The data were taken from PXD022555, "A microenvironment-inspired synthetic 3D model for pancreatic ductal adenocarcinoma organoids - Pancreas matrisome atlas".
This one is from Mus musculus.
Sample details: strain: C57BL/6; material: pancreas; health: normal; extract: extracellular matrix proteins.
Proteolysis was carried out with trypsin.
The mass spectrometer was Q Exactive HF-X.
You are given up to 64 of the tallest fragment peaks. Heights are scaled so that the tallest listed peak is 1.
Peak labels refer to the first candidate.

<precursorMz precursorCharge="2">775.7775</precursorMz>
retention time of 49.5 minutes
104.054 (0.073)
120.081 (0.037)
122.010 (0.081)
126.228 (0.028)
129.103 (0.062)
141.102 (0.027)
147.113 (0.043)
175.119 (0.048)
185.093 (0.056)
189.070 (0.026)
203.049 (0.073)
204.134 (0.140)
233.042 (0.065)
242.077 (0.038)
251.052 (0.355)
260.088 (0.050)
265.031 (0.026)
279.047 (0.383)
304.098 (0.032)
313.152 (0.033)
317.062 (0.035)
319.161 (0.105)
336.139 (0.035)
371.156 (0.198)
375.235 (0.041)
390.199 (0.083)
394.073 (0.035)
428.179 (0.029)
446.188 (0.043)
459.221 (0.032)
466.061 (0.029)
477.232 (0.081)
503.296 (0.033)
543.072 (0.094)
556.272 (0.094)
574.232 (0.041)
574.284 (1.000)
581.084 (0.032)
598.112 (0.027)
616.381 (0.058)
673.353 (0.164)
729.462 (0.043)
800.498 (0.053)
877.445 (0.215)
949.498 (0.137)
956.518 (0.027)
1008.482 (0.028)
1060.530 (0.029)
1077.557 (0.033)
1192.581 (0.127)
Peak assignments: 147.113 = y1 +K, 204.134 = y2 +G, 319.161 = y3 +D, 390.199 = y4 +A, 477.232 = y5 +S, 574.284 = y6 +P, 673.353 = y7 +V, 877.445 = y9 +GF, 1008.482 = y10 +M, 279.047 = b2 +C(mmts)E, 543.072 = b4 +C(mmts)D, 129.103 = y1-H2O, 459.221 = y5-H2O, 556.272 = y6-H2O, 122.010 = a1, 251.052 = a2, 185.093 = int. PS, 189.070 = int. MG, 265.031 = int. C(mmts)D, 304.098 = int. DMG, 336.139 = int. MGF, 371.156 = int. PSAD, 394.073 = int. EC(mmts)D, 428.179 = int. PSADG, 104.054 = immonium M, 120.081 = immonium F
First choice: C(mmts)EC(mmts)DMGFVPSADGK
P(correct): 99%
Monoisotopic mass: 1549.5380 Da | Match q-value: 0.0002 | Protein match: Fibrillin-1 (Fbn1, Q61554) | Protein positions: 1431-1444
Likely interfering peptide: GDSVDQC(mmts)ALIQSIR, 2+, precursor 775.87. Ions: 175.119 = y1, 260.088 = b3, 375.235 = y3, 503.296 = y4, 616.381 = y5, 729.462 = y6, 800.498 = y7, 949.498 = y8, 1077.557 = y9, 1192.581 = y10